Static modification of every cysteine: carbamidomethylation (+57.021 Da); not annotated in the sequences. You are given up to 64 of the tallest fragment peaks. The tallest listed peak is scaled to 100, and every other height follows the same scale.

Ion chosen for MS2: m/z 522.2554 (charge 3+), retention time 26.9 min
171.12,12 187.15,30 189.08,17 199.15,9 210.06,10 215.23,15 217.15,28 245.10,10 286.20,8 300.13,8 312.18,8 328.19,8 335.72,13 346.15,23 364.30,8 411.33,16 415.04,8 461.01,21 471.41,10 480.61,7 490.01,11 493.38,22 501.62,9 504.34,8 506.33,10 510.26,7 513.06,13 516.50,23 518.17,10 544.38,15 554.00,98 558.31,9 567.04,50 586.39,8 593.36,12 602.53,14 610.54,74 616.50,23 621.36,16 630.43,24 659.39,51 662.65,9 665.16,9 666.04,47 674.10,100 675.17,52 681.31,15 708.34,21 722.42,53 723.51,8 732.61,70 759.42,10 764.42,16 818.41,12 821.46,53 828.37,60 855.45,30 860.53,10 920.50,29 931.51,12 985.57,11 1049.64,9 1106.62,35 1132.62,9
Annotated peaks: {"y3 +CGK": 364.30, "y4 +E": 493.38, "y5 +K": 621.36, "y6 +T": 722.42, "y7 +V": 821.46, "y7++": 411.33, "y8 +V": 920.50, "y8++": 461.01, "y9 +E": 1049.64, "y10 +G": 1106.62, "y10++": 554.00, "y11++ +L": 610.54, "y13++ +DE": 732.61, "b2 +TD": 217.15, "b3 +E": 346.15, "b12++": 681.31, "y2-NH3": 187.15, "y12-H2O++": 666.04, "b2-H2O": 199.15, "b3-H2O": 328.19, "a2": 189.08, "y6 13C": 723.51}
Rank 1: TDELGEVVTKECGK (99%)
PTMs: only the fixed ones; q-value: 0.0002; Neutral mass: 1563.744 Da; Residues whose order the peaks leave open: G13-K14

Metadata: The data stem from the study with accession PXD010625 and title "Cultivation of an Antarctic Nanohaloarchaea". Recorded for this sample: run type: fraction series; organism: Candidatus Nanohaloarchaeum antarcticus with Halorubrum lacusprofundi (enrichment co-culture); material: cells (whole cell protein extract); extract: SDS-PAGE gel slice, in-gel trypsin digest; fraction: gel slice 95-175 kDa. Proteins were subjected to digestion with trypsin. What were the spectra measured on? Orbitrap Fusion Lumos. Expect fragment mass errors of up to 0.5 m/z.